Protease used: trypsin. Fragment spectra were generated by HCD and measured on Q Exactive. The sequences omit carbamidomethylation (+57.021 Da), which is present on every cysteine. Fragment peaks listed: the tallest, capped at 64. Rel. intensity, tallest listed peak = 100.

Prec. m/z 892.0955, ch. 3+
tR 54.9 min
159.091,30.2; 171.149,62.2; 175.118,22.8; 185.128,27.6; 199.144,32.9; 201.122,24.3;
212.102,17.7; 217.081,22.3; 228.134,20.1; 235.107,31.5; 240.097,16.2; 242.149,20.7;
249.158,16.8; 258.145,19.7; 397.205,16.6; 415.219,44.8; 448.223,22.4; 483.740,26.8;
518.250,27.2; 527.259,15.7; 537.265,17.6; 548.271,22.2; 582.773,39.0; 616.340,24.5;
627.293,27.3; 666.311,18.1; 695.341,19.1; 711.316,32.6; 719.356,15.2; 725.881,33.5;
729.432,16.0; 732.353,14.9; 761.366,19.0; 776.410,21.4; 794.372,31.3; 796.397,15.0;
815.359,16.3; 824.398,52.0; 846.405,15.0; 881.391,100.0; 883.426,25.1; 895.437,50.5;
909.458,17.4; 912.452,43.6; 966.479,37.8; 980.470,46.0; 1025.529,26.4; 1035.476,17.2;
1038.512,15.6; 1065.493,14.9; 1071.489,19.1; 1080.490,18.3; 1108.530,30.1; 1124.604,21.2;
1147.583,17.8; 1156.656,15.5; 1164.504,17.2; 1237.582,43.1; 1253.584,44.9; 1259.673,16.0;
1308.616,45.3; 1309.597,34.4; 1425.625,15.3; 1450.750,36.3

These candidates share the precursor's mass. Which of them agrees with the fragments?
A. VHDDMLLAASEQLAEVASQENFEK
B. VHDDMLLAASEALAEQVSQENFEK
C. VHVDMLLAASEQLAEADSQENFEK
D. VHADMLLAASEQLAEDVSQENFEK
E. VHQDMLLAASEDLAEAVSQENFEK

B: VHDDMLLAASEALAEQVSQENFEK. Compare the matched b and y ions: 11 for A, 18 for B, 5 for C, 8 for D and 5 for E.

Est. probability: 99%
Explained peaks: {"185.128": "int. LA", "217.081": "int. SE", "228.134": "int. QV", "258.145": "y(2)-H2O", "448.223": "b(8) 2+", "483.740": "b(9) 2+", "518.250": "b(10)-H2O 2+", "527.259": "b(10) 2+", "537.265": "y(4)", "582.773": "b(11)-H2O 2+", "627.293": "b(12) 2+", "666.311": "y(5)", "711.316": "b(6)", "719.356": "b(14) 2+", "794.372": "y(6)", "824.398": "b(7)", "846.405": "y(15)-NH3 2+", "881.391": "y(7)", "895.437": "b(8)", "966.479": "b(9)", "980.470": "y(8)", "1108.530": "y(9)", "1237.582": "y(10)", "1253.584": "b(12)", "1308.616": "y(11)"}